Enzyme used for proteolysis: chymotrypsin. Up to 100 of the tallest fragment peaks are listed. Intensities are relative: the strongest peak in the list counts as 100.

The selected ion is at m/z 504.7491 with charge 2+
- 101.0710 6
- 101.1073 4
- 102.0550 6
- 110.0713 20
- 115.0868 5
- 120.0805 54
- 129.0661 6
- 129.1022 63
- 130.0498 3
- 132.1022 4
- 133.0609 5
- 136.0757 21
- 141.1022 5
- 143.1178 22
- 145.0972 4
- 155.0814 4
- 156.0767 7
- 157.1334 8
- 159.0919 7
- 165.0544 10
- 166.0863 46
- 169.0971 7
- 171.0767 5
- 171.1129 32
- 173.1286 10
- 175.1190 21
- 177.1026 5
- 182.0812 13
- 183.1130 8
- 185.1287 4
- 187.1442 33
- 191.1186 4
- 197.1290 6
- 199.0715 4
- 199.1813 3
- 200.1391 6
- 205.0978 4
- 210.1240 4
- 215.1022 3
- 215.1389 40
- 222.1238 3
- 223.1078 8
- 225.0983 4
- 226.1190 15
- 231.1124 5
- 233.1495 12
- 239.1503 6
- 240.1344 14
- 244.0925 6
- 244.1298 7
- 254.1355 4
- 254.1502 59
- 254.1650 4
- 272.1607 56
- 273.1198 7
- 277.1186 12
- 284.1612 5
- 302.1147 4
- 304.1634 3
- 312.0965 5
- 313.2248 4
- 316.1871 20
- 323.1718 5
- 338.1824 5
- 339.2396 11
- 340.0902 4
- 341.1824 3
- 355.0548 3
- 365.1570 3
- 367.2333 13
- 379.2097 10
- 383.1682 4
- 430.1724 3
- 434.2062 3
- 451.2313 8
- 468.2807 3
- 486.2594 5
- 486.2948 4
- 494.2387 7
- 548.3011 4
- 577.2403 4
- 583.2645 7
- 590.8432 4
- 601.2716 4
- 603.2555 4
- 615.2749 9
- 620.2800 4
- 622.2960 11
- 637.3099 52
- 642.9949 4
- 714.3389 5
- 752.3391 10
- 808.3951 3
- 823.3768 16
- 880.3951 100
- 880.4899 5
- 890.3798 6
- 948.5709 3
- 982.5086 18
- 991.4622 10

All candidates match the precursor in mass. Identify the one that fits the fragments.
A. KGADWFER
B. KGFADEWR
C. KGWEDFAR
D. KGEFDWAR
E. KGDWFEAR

Answer: A

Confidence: 99%
Assignments: y7 (880.3951) | immonium F (120.0805) | y4 (637.3099) | y1 (175.1190) | y6 (823.3768) | b3-NH3 (240.1344) | y5 (752.3391) | y3 (451.2313) | b2-NH3 (169.0971) | immonium W (159.0919) | internal GAD (244.0925) | immonium E (102.0550) | b3-H2O (239.1503) | y4-NH3 (620.2800) | a1 (101.1073) | y2 (304.1634) | internal GADW (430.1724) | y3-NH3 (434.2062)